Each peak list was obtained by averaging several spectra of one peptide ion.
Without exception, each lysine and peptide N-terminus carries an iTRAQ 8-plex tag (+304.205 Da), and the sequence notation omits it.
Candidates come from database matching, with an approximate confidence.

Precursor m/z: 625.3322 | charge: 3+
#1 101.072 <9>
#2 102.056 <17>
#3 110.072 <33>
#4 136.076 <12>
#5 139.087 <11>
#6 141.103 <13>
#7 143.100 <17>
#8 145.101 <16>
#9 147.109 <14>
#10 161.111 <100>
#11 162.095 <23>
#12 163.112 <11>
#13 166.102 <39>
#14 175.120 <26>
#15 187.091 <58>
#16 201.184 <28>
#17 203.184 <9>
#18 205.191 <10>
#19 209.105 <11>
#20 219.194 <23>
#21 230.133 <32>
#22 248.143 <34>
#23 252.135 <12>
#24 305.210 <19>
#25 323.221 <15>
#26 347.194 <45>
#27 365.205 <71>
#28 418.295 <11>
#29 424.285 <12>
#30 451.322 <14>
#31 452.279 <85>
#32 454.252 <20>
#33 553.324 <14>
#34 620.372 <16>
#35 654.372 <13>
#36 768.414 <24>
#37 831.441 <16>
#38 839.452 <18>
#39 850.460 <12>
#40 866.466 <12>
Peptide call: FPATENAANTVAHAR
Confidence: 99%
Theoretical neutral mass: 1872.9749 Da
Species: Escherichia coli
Assignments: 452.279 -> b1+; 365.205 -> y3-H2O+; 110.072 -> imm. H; 175.120 -> y1+; 768.414 -> y7+; 454.252 -> y4+; 305.210 -> tag ion; 839.452 -> y8+; 102.056 -> imm. E; 620.372 -> b3+; 553.324 -> y5+; 654.372 -> y6+; 424.285 -> a1+; 850.460 -> b5+

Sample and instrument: Sampled organism(s): Escherichia coli. Note that fragmentation was by HCD.